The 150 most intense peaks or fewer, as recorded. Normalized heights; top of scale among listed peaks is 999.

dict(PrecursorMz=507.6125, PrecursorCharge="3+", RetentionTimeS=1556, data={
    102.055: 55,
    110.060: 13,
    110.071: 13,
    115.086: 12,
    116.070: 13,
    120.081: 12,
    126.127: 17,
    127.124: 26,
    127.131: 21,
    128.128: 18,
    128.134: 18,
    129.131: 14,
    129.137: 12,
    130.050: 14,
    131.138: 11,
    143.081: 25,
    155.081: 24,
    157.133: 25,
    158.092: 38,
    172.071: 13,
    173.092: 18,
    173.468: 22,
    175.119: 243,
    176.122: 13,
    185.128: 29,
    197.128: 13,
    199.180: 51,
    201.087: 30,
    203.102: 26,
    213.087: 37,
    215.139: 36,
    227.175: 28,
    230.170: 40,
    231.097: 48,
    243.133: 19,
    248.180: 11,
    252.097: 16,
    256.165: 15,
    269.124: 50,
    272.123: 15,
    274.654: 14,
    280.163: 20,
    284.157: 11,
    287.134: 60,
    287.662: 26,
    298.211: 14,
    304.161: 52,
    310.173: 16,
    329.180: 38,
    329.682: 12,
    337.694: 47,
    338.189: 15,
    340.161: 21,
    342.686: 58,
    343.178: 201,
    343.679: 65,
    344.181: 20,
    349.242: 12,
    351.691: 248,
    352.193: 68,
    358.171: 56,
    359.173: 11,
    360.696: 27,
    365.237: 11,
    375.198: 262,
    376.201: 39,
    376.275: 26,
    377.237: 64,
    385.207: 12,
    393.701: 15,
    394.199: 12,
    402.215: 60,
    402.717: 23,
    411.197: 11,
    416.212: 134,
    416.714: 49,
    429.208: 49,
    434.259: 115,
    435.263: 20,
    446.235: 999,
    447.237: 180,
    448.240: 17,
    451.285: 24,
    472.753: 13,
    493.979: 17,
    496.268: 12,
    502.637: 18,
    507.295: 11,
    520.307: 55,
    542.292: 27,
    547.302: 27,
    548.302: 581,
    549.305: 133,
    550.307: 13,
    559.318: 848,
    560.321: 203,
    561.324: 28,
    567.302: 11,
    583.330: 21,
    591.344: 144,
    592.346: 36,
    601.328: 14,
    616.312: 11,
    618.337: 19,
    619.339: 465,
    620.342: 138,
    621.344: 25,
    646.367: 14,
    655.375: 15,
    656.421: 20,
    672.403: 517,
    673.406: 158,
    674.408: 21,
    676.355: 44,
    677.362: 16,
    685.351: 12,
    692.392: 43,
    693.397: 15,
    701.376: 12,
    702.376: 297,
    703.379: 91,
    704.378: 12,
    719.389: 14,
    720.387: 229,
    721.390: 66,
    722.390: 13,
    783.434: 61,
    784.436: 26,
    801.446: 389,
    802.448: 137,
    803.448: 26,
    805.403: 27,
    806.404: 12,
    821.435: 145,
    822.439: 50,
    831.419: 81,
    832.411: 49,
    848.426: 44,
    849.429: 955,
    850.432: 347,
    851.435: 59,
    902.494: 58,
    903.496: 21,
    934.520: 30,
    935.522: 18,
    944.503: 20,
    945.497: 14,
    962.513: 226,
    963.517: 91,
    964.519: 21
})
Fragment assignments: immonium E 102.055, int AA-CO 115.086, immonium F 120.081, reporter ion 126.127, reporter ion 127.124, reporter ion 127.131, reporter ion 128.128, reporter ion 128.134, reporter ion 129.131, reporter ion 129.137, reporter ion 131.138, int AA 143.081, int AT-H2O 155.081, int LA-CO 157.133, y1-NH3 158.092, int GN 172.071, int AT 173.092, y1 175.119, y1 isotope 176.122, int LA 185.128, int LL-CO 199.180, int AE 201.087, int TE-CO 203.102, int TE-H2O 213.087, int EL-CO 215.139, int LL 227.175, intact tag 230.170, int TE 231.097, int EL 243.133, int LAA 256.165, int AAE 272.123, y5++ 280.163, y2-NH3 287.134, int LLA 298.211, y2 304.161, int TEL 344.181, a1 349.242, y3-NH3 358.171, y3-NH3 isotope 359.173, y3 375.198, y3 isotope 376.201, b1 377.237, int LAAE 385.207, y4-NH3 429.208, b2 434.259, b2 isotope 435.263, y4 446.235, y4 isotope 447.237, y4 2nd isotope 448.240, a3 520.307, y5-NH3 542.292, b3 548.302, b3 isotope 549.305, b3 2nd isotope 550.307, y5 559.318, y5 isotope 560.321, y5 2nd isotope 561.324, a4 591.344, a4 isotope 592.346, b4-H2O 601.328, b4 619.339, b4 isotope 620.342, b4 2nd isotope 621.344, y6-NH3 655.375, y6 672.403, y6 isotope 673.406, y6 2nd isotope 674.408, a5 692.392, a5 isotope 693.397, b5-H2O 702.376, b5-H2O isotope 703.379, b5-H2O 2nd isotope 704.378, b5 720.387, b5 isotope 721.390, b5 2nd isotope 722.390, y7-H2O 783.434, y7-H2O isotope 784.436, y7 801.446, y7 isotope 802.448, y7 2nd isotope 803.448, a6 821.435, a6 isotope 822.439, b6-H2O 831.419, b6 849.429, b6 isotope 850.432, b6 2nd isotope 851.435, y8 902.494, y8 isotope 903.496, a7 934.520, a7 isotope 935.522, b7-H2O 944.503, b7 962.513, b7 isotope 963.517, b7 2nd isotope 964.519
Peptide call: (+229.16)-FGNATELLAAER (confidence 99%)
Calculated monoisotopic mass: 1519.8197 Da; Precursor mass error: -2.7 ppm; Explained intensity: 84%; Bonds covered: 11 of 11; Protein match: Probable endonuclease LCL3 (CTHT_0013430, G0S1F7); Residues: 592-603; Species: Chaetomium thermophilum; Measured neutral mass: 1519.816 Da

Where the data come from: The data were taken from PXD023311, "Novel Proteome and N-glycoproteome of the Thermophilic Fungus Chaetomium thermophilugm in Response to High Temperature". Taxon: Thermochaetoides thermophila. The sample: strain: CGMCC 3.17990; material: mycelium; medium: CCM medium; time: 3 days growth; temperature: 30, 50 and 55 °C mixed in one TMT set; fraction: 3. Proteolysis was carried out with trypsin. MS2 spectra: HCD, acquired on Q Exactive Plus.